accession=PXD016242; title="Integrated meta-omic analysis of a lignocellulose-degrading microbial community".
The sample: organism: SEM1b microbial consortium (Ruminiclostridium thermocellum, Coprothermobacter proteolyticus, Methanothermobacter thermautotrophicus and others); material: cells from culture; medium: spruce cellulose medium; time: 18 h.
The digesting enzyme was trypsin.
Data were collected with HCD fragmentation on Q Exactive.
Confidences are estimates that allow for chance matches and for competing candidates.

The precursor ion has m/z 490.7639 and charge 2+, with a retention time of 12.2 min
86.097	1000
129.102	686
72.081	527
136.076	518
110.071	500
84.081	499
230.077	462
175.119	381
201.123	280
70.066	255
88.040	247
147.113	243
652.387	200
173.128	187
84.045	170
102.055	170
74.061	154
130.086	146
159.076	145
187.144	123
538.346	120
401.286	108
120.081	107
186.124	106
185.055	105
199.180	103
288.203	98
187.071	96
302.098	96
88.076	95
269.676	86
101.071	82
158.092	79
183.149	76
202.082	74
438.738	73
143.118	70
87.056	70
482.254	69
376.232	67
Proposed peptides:
* DNVNHLIR (0.90)
PTMs: none
Precursor error: -6.8 ppm
Protein: Aminotransferase (Cthe_2793, A3DJ63)
Position in protein: 354-361
Residues whose order the peaks leave open: D1-N2
Annotation: imm L/I at 86.097 | imm V at 72.081 | imm H at 110.071 | b(2) at 230.077 | y(1) at 175.119 | a(1) at 88.040 | y(5) at 652.387 | y(4) at 538.346 | y(3) at 401.286 | y(2) at 288.203 | y(4)(2+) at 269.676 | y(1)-NH3 at 158.092 | a(2) at 202.082 | imm N at 87.056 | parent-NH3(2+) at 482.254 | y(6)(2+) at 376.232